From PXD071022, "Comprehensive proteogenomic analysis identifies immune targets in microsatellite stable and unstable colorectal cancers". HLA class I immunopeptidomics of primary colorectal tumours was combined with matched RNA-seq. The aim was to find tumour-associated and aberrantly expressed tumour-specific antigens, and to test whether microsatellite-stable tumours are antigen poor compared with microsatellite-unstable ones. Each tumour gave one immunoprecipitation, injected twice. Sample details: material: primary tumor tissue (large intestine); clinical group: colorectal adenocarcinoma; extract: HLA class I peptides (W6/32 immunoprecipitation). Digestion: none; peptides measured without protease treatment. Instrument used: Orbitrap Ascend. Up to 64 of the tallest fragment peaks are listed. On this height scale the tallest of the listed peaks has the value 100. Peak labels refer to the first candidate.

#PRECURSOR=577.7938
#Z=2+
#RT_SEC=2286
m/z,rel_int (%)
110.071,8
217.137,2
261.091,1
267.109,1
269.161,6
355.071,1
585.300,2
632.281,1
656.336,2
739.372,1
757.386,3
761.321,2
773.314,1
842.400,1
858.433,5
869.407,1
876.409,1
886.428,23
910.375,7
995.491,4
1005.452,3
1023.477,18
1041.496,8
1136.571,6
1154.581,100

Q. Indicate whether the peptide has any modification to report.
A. No modifications to list.

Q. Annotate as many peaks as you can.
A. 269.161: y2 +HL, 585.300: b5, 656.336: b6 +A, 757.386: b7 +T, 886.428: b8 +E, 1023.477: b9 +H, 739.372: b7-H2O, 869.407: b8-NH3, 858.433: a8, 995.491: a9, 1154.581: prec, 110.071: imm H

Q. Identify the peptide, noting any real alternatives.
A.
1. REIGEATEHL	99%
Another precursor seems to contribute: MIHEVEHEM (2+), giving 773.314: y6, 876.409: b7, 910.375: y7, 1005.452: b8